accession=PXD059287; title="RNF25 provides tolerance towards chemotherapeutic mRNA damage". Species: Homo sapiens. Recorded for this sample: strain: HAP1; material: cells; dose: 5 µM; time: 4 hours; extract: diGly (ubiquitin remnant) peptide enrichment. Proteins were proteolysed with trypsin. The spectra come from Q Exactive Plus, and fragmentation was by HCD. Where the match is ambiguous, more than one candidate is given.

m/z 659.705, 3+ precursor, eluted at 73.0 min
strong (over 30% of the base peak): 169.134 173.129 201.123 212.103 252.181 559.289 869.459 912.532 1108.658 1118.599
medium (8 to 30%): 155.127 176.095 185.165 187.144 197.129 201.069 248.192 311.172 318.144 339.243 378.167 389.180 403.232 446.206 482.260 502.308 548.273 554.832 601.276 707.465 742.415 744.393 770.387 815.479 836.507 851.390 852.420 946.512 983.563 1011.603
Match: IGPYQPNVPVGIDYVIPK[Label:13C(6)15N(2)], 0.90
Modifications: a heavy SILAC label on K18; Formula: C88[13C]6H145N19[15N]2O25; Explained intensity: 41%; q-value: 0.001; Source protein: Matrin-3 (MATR3, P43243); Position in protein: 781-798; Species: Homo sapiens
Explained peaks: 252.18 is y2; 912.53 is y8; 869.46 is b8; 559.29 is b5; 1108.66 is y10; 770.39 is b7; 389.18 is internal PYQ; 446.21 is internal GPYQ; 318.14 is internal GPY; 742.42 is y6; 311.17 is internal PNV; 378.17 is internal DYV; 1011.60 is y9; 155.13 is y1; 554.83 is y10²⁺; 852.42 is b8-NH3; 482.26 is internal PVGID